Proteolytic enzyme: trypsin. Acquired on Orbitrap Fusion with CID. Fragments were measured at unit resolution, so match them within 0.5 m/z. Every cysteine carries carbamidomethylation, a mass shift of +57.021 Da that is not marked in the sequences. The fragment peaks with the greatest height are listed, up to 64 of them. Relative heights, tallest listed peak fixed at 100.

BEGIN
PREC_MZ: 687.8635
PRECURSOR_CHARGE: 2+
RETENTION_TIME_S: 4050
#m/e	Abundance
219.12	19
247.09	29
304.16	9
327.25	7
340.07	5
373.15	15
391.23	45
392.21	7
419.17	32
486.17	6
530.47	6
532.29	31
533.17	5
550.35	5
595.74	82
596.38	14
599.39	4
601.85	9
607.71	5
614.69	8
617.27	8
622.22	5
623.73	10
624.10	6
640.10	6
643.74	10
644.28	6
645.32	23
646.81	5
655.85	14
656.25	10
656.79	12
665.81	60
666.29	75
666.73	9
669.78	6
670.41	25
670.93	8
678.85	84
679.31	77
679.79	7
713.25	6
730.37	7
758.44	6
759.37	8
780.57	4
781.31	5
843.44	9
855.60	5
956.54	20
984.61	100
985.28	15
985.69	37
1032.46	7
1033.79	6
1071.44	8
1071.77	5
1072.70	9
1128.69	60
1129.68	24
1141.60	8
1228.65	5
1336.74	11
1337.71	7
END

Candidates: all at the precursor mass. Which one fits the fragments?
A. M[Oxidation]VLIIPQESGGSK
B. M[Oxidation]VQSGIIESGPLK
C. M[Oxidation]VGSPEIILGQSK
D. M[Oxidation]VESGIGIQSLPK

Candidate C.

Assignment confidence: firm
Annotated peaks: [(419.17, "y4"), (532.29, "y5"), (645.32, "y6"), (758.44, "y7"), (984.61, "y9"), (1128.69, "y11"), (247.09, "b2"), (304.16, "b3"), (391.23, "b4"), (617.27, "b6"), (730.37, "b7"), (843.44, "b8"), (956.54, "b9"), (1141.60, "b11"), (1228.65, "b12"), (373.15, "b4-H2O"), (599.39, "b6-H2O"), (219.12, "a2"), (678.85, "p-H2O++"), (392.21, "b4 isotope"), (533.17, "y5 isotope"), (1129.68, "y11 isotope")]